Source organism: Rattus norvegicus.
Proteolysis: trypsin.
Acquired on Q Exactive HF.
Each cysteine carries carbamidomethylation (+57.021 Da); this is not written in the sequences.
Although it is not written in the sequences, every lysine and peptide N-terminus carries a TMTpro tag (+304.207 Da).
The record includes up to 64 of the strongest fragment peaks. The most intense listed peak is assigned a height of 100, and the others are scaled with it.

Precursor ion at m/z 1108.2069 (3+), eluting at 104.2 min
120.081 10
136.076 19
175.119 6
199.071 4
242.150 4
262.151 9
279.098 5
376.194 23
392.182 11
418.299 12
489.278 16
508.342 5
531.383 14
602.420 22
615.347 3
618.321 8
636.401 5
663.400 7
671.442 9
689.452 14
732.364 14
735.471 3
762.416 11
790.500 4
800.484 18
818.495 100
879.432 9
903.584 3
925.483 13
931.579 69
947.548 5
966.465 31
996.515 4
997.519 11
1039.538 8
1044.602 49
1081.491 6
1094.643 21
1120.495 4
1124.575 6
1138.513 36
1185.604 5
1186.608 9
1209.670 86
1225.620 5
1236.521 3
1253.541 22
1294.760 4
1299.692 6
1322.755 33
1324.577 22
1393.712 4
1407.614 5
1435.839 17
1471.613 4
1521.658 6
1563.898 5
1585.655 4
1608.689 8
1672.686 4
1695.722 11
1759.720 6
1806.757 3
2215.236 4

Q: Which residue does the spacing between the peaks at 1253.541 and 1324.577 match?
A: For a gap of 71.036, the match is alanine (A), with residue mass 71.037.

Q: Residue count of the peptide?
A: Length: 27 residues.

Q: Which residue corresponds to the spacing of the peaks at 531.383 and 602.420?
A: The distance between the peaks is 71.037, which fits the residue mass of alanine (A), 71.037.

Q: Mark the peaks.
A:
  120.081 F immonium
  136.076 Y immonium
  175.119 y1
  242.150 int LQ
  262.151 y2
  279.098 int YD
  376.194 y3
  392.182 int IYD
  418.299 b1
  489.278 y4
  531.383 b2
  602.420 b3
  618.321 y5
  671.442 b4-18
  689.452 b4
  732.364 y6
  790.500 a5
  800.484 b5-18
  818.495 b5
  879.432 y7
  903.584 a6
  931.579 b6
  966.465 y8
  1081.491 y9
  1094.643 b7
  1120.495 y10-18
  1138.513 y10
  1209.670 b8
  1236.521 y11-17
  1253.541 y11
  1294.760 a9
  1322.755 b9
  1324.577 y12
  1407.614 y13-64
  1435.839 b10
  1471.613 y13
  1521.658 y14-64
  1563.898 b11
  1585.655 y14
  1608.689 y15-64
  1672.686 y15
  1695.722 y16-64
  1759.720 y16

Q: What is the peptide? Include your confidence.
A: LLASEIYDILQSSNM[+15.9949]ADGDSFNEINSR
Chance of being right: 0.99
Probable second peptide in the scan: FYFYAQTSVGSGSQITEEAITTVDEAGILPPDVGAGK/4 at m/z 1107.57, with y2 508.342, b2 615.347, y4 636.401, y5 735.471, b3 762.416, b4 925.483, y7 947.548, b5 996.515, y8 1044.602, b6 1124.575, b7 1225.620